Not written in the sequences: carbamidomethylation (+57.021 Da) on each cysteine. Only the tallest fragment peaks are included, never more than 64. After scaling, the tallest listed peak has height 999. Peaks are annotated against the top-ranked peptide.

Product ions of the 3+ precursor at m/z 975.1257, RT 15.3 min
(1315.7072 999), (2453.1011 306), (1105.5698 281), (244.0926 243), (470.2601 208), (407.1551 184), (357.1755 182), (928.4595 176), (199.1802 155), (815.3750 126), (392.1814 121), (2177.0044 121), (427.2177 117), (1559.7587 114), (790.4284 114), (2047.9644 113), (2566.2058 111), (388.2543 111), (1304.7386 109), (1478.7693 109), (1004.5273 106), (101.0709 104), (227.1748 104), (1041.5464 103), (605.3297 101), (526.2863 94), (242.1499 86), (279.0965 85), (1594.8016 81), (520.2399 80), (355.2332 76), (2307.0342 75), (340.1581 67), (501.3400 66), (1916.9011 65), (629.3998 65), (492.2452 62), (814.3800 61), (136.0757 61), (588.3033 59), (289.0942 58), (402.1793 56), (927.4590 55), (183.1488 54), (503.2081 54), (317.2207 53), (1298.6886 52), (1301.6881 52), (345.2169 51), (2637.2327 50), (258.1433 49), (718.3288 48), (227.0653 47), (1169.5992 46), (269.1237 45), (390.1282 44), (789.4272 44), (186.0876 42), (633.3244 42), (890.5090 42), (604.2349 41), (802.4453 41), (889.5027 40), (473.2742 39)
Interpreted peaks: y21 at 2453.1011, y19 at 2177.0044, y14 at 1559.7587, y18 at 2047.9644, y22 at 2566.2058, immonium Q at 101.0709, b4-H2O at 340.1581, y17 at 1916.9011, y12 at 1301.6881, y23 at 2637.2327, b3-H2O at 269.1237, b2 at 186.0876, y7 at 802.4453
Suggested sequence: GQTAIFEEMIEDEEGLVDDRAPTTTR
Probability: 90%
Modified residues: none
Theoretical neutral mass: 2922.3553 Da
Precursor error: -0.0 ppm
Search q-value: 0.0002
Measured neutral mass: 2922.355 Da

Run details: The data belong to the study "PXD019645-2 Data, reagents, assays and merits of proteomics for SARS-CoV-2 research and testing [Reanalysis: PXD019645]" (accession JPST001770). Proteins were subjected to digestion with trypsin. Measured on Orbitrap Fusion Lumos.